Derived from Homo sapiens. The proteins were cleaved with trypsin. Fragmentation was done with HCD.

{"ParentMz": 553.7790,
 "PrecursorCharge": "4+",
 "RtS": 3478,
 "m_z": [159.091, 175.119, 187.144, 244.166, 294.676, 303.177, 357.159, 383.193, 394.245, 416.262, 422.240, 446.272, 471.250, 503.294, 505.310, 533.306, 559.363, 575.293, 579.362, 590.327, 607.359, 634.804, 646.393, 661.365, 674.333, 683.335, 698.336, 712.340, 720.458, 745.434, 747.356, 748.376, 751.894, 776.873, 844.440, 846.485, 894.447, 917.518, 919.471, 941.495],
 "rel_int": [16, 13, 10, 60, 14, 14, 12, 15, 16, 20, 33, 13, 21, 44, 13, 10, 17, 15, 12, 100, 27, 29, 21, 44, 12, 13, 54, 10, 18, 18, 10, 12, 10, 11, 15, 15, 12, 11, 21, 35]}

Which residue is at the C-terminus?
Arginine (R)

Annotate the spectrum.
175.119 (y1 +R), 303.177 (y2 +Q), 416.262 (y3 +L), 503.294 (y4 +S), 590.327 (y5 +S), 661.365 (y6 +A), 919.471 (y15++), 634.804 (b10++), 683.335 (b11++ +P), 357.159 (b3-H2O), 674.333 (b11-H2O++), 187.144 (a2), 159.091 (W immonium)

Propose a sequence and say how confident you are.
ITC[Carbamidomethyl]PHC[Carbamidomethyl]PRVFPWASSLQR
Confidence: high

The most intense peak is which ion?
That's y5 at m/z 590.327, in other words the last 5 residues (SSLQR), charge 1+.

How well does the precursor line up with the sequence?
The m/z calculates to 553.7780, so the error is +1.8 ppm.

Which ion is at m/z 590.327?
The identity of the m/z 590.327 peak is y5: the last 5 residues (SSLQR), charge 1+.

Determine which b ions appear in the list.
b10 and b11.